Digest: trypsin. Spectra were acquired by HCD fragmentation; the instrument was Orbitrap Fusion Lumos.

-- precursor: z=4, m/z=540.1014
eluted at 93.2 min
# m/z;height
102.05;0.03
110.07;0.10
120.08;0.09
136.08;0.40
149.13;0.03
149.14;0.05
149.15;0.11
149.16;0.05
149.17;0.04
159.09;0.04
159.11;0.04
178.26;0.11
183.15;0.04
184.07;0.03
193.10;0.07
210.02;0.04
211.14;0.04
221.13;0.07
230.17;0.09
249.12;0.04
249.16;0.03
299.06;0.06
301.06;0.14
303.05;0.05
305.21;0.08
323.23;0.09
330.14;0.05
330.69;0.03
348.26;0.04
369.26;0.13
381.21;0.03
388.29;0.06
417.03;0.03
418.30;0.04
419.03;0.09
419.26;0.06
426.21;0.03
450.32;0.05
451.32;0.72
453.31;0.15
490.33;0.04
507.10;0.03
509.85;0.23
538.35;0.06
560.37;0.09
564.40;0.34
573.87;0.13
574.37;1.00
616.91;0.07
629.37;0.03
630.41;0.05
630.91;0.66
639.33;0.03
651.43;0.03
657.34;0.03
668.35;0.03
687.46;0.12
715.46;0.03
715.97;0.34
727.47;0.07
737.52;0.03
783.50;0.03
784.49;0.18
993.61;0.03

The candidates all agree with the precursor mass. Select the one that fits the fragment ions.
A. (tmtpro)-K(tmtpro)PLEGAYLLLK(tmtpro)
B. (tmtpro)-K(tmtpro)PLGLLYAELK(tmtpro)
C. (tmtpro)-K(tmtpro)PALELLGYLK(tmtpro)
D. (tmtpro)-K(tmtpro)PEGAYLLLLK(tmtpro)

(tmtpro)-K(tmtpro)PALELLGYLK(tmtpro), listed as C.

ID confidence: confident
Assigned peaks:
imm(E)	102.05
imm(Y)	136.08
tag ion	305.21
b1++	369.26
y1+	451.32
b3++	453.31
b4++	509.85
y2+	564.40
b5++	574.37
b6++	630.91
b7++	687.46
b8++	715.97
y3+	727.47
b1+	737.52
y4+	784.49